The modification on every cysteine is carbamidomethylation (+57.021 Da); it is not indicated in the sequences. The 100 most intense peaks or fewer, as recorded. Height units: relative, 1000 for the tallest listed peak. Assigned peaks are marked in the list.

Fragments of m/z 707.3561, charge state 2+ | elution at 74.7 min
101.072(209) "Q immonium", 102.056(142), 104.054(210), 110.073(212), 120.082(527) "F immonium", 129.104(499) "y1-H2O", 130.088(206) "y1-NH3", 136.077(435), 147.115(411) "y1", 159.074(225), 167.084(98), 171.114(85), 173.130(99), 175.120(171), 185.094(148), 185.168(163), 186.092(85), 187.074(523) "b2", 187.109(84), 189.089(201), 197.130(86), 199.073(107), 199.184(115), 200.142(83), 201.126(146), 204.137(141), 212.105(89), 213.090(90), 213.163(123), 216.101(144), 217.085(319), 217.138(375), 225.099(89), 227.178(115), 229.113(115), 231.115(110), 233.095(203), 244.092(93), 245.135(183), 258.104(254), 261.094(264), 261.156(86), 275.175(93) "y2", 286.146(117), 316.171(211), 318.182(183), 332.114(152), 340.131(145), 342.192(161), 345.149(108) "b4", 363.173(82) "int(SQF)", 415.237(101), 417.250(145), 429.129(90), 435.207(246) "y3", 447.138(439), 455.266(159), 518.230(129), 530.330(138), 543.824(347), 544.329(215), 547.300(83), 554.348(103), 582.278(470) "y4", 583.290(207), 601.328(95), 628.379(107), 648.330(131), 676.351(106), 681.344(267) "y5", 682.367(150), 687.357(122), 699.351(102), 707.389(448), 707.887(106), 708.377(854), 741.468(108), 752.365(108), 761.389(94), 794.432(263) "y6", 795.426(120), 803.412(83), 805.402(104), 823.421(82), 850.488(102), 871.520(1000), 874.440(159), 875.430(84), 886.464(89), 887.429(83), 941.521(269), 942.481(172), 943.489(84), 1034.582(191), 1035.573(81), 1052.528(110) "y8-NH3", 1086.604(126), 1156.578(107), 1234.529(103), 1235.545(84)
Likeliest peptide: DAASQFLVFCQK, 0.99
Modifications: only the fixed ones | Elemental formula: C63H96N16O19S | Calculated mass: 1412.6758 Da | Mass error: +15.4 ppm | Backbone bonds with an ion: 8 of 11 | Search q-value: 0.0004 | Taxon: Homo sapiens | Precursor neutral mass: 1412.698 Da | Peptide ends: one end was not made by the enzyme | Order not shown by the fragments: D1-A2, A3-S4, Q5-F6

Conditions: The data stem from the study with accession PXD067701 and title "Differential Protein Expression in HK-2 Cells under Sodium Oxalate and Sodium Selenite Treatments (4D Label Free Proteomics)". The sample originates from Homo sapiens. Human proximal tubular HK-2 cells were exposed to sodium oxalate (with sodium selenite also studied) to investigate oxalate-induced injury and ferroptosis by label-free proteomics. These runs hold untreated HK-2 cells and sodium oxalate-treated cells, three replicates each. Conditions of this sample: strain: HK-2; material: cells. Protein digestion was performed with trypsin. How were the spectra acquired? On Q Exactive, using HCD.